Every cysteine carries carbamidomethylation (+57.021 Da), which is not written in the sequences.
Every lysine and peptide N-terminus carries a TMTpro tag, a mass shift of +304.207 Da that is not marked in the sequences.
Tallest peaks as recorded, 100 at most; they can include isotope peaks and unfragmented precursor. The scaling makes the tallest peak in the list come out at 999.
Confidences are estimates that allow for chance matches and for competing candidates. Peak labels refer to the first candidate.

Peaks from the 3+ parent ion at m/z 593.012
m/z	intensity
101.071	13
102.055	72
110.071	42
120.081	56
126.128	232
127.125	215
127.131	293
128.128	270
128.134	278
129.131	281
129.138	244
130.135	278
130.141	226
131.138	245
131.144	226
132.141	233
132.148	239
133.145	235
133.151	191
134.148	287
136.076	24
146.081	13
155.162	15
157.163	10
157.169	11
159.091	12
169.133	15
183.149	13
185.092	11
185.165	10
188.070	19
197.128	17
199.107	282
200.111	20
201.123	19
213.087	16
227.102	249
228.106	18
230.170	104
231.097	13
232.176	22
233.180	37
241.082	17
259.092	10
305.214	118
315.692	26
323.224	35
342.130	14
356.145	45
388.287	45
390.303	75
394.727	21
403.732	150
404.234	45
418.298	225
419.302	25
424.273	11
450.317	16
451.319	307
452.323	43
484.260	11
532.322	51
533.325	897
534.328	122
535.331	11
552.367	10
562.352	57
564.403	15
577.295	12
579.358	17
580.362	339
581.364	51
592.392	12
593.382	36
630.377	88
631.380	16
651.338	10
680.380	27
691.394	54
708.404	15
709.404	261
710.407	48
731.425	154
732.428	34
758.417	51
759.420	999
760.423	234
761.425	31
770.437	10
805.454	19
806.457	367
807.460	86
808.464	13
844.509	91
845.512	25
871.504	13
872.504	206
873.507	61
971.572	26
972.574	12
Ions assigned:
- 451.32: y1 +K
- 580.36: y2 +E
- 709.40: y3 +E
- 806.46: y4 +P
- 403.73: y4++
- 418.30: b1 +L
- 533.33: b2 +D
- 630.38: b3 +P
- 759.42: b4 +E
- 872.50: b5 +I
- 971.57: b6 +V
- 562.35: y2-H2O
- 691.39: y3-H2O
- 394.73: y4-H2O++
- 390.30: a1
- 731.43: a4
- 844.51: a5
- 169.13: internal VP-CO
- 185.09: internal DP-CO
- 197.13: internal VP
- 199.11: internal PE-CO
- 213.09: internal DP
- 227.10: internal PE
- 231.10: internal EE-CO
- 241.08: internal EE-H2O
- 259.09: internal EE
- 342.13: internal DPE
- 356.15: internal PEE
- 102.06: imm E
- 305.21: tag ion
- 126.13: reporter ion
- 127.13: reporter ion
- 127.13: reporter ion
- 128.13: reporter ion
- 128.13: reporter ion
- 129.13: reporter ion
- 129.14: reporter ion
- 130.14: reporter ion
- 130.14: reporter ion
- 131.14: reporter ion
- 131.14: reporter ion
- 132.14: reporter ion
- 132.15: reporter ion
- 133.15: reporter ion
- 133.15: reporter ion
- 134.15: reporter ion
- 200.11: internal PE-CO M+1
- 228.11: internal PE M+1
- 404.23: y4++ M+1
- 419.30: b1 M+1
- 452.32: y1 M+1
- 534.33: b2 M+1
- 535.33: b2 M+2
- 581.36: y2 M+1
- 631.38: b3 M+1
- 710.41: y3 M+1
- 732.43: a4 M+1
- 760.42: b4 M+1
- 761.43: b4 M+2
- 807.46: y4 M+1
- 808.46: y4 M+2
- 845.51: a5 M+1
- 873.51: b5 M+1
- 972.57: b6 M+1
Suggested sequence: LDPEIVPEEK
Certainty: very strong, 99%
Not ruled out: none
Modified residues: only the fixed ones; Explained intensity: 92%; Bond coverage: 9 of 9

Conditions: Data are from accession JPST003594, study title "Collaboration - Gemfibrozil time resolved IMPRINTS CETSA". The biological material was derived from Homo sapiens. Sample details: strain: PC3; fraction: 5. Enzymatic digestion was performed using trypsin. The mass spectrometer used was Q Exactive, with HCD as the fragmentation method.